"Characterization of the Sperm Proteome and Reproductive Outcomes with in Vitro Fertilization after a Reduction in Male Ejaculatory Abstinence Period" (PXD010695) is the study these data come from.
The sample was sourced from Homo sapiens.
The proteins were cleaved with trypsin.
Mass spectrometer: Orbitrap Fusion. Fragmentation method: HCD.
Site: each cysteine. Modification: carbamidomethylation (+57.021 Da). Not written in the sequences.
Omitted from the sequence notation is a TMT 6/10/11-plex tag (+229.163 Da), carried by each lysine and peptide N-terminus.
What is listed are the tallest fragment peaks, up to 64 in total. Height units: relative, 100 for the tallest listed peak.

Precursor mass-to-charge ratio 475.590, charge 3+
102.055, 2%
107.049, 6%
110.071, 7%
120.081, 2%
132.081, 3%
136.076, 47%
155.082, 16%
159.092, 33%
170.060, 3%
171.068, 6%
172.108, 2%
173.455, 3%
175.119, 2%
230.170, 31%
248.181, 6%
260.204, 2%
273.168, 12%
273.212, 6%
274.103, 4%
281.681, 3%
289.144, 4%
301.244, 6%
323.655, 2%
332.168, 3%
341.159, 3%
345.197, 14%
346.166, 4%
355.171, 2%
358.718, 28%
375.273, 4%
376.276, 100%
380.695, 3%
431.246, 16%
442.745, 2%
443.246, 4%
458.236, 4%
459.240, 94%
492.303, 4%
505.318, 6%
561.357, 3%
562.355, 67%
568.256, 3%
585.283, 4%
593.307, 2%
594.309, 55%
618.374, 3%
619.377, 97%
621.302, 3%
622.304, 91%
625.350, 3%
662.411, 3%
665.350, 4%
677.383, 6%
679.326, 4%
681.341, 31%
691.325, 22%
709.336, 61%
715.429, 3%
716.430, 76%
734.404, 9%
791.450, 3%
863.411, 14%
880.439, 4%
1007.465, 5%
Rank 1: DNYSPGWK
ID confidence: 99%
Formula: C60[13C]8H99N13[15N]2O18 | Backbone bonds with an ion: 7 of 7 | Protein match: Bifunctional glutamate/proline--tRNA ligase (EPRS1, P07814) | Protein positions: 1347-1354 | Observed mass: 1423.748 Da | Residues the ladder does not order: none
Peaks accounted for: 376.28: y1, 562.36: y2, 281.68: y2²⁺, 619.38: y3, 716.43: y4, 358.72: y4²⁺, 345.20: b1, 459.24: b2, 622.30: b3, 709.34: b4, 863.41: b6, 273.17: y2-NH3²⁺, 691.33: b4-H2O, 431.25: a2, 594.31: a3, 681.34: a4, 155.08: internal PG, 341.16: internal PGW, 136.08: immonium Y, 159.09: immonium W, 230.17: cleaved tag